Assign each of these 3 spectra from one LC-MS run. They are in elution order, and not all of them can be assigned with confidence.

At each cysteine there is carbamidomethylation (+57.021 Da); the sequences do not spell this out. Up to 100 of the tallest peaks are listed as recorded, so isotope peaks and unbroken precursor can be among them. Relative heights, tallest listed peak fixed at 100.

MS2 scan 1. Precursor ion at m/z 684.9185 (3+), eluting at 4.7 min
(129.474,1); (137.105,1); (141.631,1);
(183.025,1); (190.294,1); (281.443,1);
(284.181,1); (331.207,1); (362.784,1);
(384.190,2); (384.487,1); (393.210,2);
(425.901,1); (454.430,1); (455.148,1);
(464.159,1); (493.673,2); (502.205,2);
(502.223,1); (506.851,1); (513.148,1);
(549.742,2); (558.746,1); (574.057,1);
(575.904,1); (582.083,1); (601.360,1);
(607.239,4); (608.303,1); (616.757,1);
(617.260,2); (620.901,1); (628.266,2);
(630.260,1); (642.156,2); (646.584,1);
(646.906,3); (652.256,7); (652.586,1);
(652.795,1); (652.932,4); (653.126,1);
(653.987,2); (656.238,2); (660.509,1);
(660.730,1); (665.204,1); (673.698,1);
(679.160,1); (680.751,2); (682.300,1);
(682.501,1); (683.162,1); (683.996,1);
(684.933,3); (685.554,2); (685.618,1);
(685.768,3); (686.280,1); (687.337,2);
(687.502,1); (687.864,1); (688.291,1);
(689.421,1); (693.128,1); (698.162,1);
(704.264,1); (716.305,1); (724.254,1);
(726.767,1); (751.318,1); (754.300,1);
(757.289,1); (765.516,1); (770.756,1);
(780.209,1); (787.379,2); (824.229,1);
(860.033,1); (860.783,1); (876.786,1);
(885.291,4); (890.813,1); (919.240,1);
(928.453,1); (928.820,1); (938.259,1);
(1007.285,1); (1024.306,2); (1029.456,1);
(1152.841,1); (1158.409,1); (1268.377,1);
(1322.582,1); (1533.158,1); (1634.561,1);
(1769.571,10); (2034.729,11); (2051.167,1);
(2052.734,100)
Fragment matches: 384.190 = y6-H2O++, 455.148 = b4, 549.742 = y9-H3PO4++, 652.256 = p-H3PO4+++, 652.586 = p-H3PO4+++ isotope, 656.238 = y10++, 724.254 = b7-H2O, 876.786 = b15-NH3++, 885.291 = b15++, 1024.306 = b9, 1029.456 = y8, 1268.377 = b11, 1769.571 = b15, 2052.734 = p
Candidates, best first:
- DDSHSAEDS(+79.97)EDEKEDHK	fair, 65%
- DDSHS(+79.97)AEDSEDEKEDHK	speculative, 10%
- DDS(+79.97)HSAEDSEDEKEDHK	speculative, 10%
Localization is not certain.
Taxon: Homo sapiens

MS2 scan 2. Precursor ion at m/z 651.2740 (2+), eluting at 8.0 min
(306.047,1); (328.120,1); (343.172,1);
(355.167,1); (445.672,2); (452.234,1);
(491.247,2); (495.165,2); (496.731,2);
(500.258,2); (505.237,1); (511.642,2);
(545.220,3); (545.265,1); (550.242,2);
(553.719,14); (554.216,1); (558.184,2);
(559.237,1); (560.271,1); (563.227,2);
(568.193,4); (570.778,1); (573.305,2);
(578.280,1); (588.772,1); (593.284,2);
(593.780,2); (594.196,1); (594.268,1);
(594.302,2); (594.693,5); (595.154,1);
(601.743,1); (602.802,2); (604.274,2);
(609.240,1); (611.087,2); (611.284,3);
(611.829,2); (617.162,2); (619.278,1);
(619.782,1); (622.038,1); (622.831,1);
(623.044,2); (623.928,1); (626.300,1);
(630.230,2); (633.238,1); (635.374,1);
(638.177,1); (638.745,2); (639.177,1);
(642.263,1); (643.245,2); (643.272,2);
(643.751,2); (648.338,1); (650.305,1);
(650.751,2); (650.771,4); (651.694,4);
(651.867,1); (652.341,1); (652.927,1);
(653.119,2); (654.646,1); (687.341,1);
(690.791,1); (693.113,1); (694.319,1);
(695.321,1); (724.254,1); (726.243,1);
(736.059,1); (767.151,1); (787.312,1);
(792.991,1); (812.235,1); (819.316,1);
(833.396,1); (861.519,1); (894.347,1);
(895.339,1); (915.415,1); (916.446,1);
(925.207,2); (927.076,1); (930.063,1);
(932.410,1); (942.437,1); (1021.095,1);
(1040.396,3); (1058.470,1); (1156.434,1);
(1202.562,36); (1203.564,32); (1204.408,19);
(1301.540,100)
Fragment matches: 343.172 = b3, 491.247 = y4, 560.271 = y5-H2O, 578.280 = y5, 609.240 = b5, 626.300 = b6-H3PO4, 642.263 = p-H2O++, 724.254 = b6, 894.347 = b8-H2O, 942.437 = b9-H3PO4, 1040.396 = b9, 1301.540 = p
Candidates, best first:
- DRAS(+79.97)VDSTQDK	good, 85%
- something else	speculative, 15%
Calculated mass: 1300.5296 Da
Backbone bonds with an ion: 5 of 10
Taxon: Homo sapiens
Residues whose order the peaks leave open: D1-A3, S4-V5, T8-Q9, D10-K11

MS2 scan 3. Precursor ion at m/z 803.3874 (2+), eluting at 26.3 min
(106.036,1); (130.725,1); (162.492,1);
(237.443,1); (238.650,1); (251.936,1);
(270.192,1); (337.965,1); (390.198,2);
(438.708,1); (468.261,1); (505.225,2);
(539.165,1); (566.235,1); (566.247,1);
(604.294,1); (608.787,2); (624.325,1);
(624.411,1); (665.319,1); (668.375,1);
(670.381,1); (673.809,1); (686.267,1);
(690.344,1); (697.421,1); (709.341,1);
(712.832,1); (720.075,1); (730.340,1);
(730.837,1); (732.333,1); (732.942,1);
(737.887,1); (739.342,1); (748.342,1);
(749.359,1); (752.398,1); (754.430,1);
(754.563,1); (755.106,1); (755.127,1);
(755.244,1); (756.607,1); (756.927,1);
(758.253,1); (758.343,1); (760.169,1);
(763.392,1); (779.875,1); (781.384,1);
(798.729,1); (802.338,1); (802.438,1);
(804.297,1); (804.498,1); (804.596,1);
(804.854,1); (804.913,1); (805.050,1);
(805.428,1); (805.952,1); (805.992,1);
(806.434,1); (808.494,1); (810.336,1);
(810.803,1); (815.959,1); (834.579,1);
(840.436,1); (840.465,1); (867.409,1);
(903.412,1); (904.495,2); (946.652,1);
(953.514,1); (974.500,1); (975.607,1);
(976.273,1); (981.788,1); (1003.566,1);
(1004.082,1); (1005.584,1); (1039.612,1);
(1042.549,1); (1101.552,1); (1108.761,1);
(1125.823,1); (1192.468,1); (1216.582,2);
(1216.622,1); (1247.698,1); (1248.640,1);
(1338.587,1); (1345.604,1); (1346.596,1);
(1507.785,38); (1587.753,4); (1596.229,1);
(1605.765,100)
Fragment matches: 270.192 = b2, 390.198 = y3, 468.261 = b4-H2O, 505.225 = y4, 604.294 = y5, 608.787 = b10++, 624.325 = b11-H3PO4++, 668.375 = b6-H3PO4, 730.340 = b12++, 730.837 = b12++ isotope, 748.342 = b6-H2O, 805.428 = b7-H3PO4, 840.436 = y7, 903.412 = b7, 904.495 = b8-H3PO4, 953.514 = y8, 1003.566 = b9-H3PO4, 1101.552 = b9, 1216.582 = b10, 1345.604 = b11, 1346.596 = b11 isotope, 1605.765 = p
Candidates, best first:
- RLSES(+79.97)LHVVDENK	tentative, 55%
- RLS(+79.97)ESLHVVDENK	speculative, 35%
Localization is not certain.
Taxon: Homo sapiens

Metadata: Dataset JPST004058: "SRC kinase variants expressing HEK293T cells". Taxon: Homo sapiens. Lysate digested with EasyPep Mini kit; phosphopeptides enriched with High-Select TiO2 kit; LC-MS/MS. Experimental condition: strain: HEK293T; material: cell lysate; extract: TiO2 phosphopeptide enrichment; genotype: GFP only (control). The protease used was trypsin.